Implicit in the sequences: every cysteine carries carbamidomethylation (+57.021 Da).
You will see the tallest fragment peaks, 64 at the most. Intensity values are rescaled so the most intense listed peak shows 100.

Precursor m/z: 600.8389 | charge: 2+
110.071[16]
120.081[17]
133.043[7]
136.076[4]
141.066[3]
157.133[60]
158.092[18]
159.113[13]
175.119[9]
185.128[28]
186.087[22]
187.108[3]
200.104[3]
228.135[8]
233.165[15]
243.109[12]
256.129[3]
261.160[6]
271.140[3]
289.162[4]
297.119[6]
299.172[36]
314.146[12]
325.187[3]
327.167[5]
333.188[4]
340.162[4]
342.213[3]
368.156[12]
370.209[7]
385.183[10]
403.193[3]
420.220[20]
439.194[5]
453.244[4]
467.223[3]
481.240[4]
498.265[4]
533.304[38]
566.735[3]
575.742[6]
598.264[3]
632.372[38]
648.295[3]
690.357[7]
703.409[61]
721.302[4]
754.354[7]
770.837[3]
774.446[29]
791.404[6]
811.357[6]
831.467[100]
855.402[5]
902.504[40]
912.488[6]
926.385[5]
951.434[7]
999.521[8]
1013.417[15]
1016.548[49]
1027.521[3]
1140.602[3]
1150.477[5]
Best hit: AINAGAAVISTGR [0.99]
Mods: none
Elemental formula: C50H89N17O17
Calculated mass: 1199.6622 Da
Taxon: Dehalobacter restrictus
Explained peaks:
y1 175.119
y3 333.188
y4 420.220
y5 533.304
y6 632.372
y7 703.409
y8 774.446
y9 831.467
y10 902.504
y11 1016.548
b2 185.128
b3 299.172
b4 370.209
b6 498.265
y1-NH3 158.092
y4-NH3 403.193
y11-NH3 999.521
b6-NH3 481.240
a2 157.133
a4 342.213
int(NA) 186.087
int(AGA) 200.104
int(IN) 228.135
int(NAG) 243.109
int(AGAA) 271.140
int(NAGA) 314.146

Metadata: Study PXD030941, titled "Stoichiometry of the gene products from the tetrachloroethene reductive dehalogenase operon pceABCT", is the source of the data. Biological source: Dehalobacter restrictus. Enzyme used for proteolysis: trypsin. The instrument was Orbitrap Exploris 480, and the fragmentation method was HCD.